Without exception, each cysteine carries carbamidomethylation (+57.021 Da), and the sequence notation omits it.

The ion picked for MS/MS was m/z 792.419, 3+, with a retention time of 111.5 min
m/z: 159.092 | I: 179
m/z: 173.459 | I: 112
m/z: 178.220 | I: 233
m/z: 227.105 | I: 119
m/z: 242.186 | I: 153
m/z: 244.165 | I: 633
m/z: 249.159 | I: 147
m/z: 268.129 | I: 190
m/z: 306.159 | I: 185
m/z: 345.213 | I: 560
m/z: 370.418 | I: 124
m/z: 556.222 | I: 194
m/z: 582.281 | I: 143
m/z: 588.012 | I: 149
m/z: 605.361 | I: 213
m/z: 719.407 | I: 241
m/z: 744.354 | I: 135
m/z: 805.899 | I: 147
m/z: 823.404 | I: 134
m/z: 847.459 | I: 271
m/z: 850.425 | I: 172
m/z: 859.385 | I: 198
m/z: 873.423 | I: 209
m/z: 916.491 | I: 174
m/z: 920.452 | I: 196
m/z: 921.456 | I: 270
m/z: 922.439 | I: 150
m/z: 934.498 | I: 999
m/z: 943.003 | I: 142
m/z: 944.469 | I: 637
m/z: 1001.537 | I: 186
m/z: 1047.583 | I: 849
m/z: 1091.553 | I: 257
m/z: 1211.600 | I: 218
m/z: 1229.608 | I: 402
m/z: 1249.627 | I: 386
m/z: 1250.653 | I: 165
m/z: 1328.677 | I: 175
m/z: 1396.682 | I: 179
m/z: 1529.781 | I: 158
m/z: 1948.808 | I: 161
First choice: IKFPEEEAPSTVLSQNLFTPK
Assignment confidence: 0.99
PTMs: none | Chemical formula: C109H171N25O34 | Theoretical neutral mass: 2374.2420 Da | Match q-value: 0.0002 | Cleavage: one end was not made by the enzyme | Order not shown by the fragments: I1-K2, F3-A8, P9-T11, L17-F18, P20-K21
Annotated peaks: 227.105 = int PE, 242.186 = b2+, 244.165 = y2+, 345.213 = y3+, 556.222 = int PEEEA, 605.361 = y5+, 719.407 = y6+, 847.459 = y7+, 916.491 = y8-H2O+, 934.498 = y8+, 944.469 = b8+, 1047.583 = y9+, 1211.600 = b11-H2O+, 1229.608 = b11+, 1328.677 = b12+

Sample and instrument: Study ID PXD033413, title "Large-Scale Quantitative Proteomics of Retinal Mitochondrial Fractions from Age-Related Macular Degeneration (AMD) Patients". The sample comes from Homo sapiens. Conditions of this sample: material: retinal pigment epithelium, organelle-enriched fraction; clinical group: no AMD (Minnesota Grading System stage 1). Digestion protease: trypsin. The instrument was Orbitrap Fusion Lumos.